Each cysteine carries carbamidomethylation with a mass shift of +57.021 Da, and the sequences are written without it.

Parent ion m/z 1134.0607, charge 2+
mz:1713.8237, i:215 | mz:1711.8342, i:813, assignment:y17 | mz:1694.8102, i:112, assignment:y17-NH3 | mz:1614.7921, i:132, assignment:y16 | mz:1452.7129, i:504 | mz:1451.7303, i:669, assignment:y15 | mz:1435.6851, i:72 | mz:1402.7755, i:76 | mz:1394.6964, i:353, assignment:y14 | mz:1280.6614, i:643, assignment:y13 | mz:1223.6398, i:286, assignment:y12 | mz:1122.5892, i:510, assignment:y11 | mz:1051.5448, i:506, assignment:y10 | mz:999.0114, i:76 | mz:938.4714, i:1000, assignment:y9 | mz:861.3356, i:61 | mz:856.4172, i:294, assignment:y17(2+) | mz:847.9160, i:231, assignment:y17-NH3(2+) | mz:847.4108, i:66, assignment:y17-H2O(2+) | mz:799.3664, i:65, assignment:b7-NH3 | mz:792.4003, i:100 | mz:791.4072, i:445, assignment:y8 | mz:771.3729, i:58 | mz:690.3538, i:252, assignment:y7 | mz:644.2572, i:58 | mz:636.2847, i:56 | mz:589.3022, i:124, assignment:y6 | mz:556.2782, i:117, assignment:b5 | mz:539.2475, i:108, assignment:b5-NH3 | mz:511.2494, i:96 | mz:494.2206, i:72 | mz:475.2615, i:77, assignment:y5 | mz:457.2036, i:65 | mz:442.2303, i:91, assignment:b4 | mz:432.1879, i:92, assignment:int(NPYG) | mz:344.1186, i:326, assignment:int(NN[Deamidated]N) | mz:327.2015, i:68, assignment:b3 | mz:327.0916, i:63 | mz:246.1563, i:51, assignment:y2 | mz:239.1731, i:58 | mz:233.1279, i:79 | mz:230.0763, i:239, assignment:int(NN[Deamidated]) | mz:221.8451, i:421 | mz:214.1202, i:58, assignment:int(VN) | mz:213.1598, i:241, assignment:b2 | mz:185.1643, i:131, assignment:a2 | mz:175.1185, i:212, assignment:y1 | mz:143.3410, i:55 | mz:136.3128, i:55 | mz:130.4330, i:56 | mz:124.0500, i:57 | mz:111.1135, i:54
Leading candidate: IVNN[Deamidated]NPYGNGTAIFTTNGATAR [medium, 70%]; or IVN[Deamidated]NNPYGNGTAIFTTNGATAR [very low, 20%]
Species: Homo sapiens

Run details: The analysed material came from Homo sapiens. Fragmentation: HCD.